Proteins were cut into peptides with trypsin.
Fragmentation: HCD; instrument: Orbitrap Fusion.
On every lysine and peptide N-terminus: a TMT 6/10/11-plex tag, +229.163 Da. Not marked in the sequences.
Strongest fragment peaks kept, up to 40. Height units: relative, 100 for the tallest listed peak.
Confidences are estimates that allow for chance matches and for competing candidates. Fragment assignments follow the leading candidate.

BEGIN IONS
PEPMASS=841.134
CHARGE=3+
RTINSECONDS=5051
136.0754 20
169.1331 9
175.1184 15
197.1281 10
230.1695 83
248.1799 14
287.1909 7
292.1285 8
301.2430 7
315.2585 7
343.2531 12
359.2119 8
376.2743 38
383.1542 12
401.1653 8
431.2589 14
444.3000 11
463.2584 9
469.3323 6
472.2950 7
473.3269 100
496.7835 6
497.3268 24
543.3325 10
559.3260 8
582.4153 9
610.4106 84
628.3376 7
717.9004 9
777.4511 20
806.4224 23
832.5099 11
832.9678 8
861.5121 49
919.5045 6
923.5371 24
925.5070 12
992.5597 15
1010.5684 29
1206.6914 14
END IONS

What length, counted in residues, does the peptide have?
Its length is 19 residues.

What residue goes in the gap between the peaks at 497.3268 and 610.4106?
The match is leucine or isoleucine (L/I): gap 113.0838, residue mass 113.0841.

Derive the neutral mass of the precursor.
Neutral mass: 2520.380 Da; formula: (m/z − 1.00728) × 3.

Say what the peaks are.
m/z 376.2743: y1 +K
m/z 473.3269: y2 +P
m/z 925.5070: y6
m/z 463.2584: y6(2+)
m/z 287.1909: b1 +G
m/z 497.3268: b3 +PL
m/z 610.4106: b4 +L
m/z 923.5371: b7 +PTD
m/z 1010.5684: b8 +S
m/z 1206.6914: b10 +PV
m/z 861.5121: y6-CH4SO
m/z 431.2589: y6-CH4SO(2+)
m/z 992.5597: b8-H2O
m/z 469.3323: a3
m/z 582.4153: a4
m/z 169.1331: int PV-CO
m/z 197.1281: int PV
m/z 292.1285: int YQ
m/z 401.1653: int PTDS
m/z 136.0754: immonium Y
m/z 230.1695: tag ion

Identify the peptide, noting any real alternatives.
GPLLPTDSPVYQVPM[Oxidation]AHPK - 0.99

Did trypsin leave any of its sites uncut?
None.

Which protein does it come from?
GH07286p (Dmel\CG13850, Q9VD14), residues 418 to 436.

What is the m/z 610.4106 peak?
m/z 610.4106 represents b4, namely the first 4 residues (GPLL), charge 1+.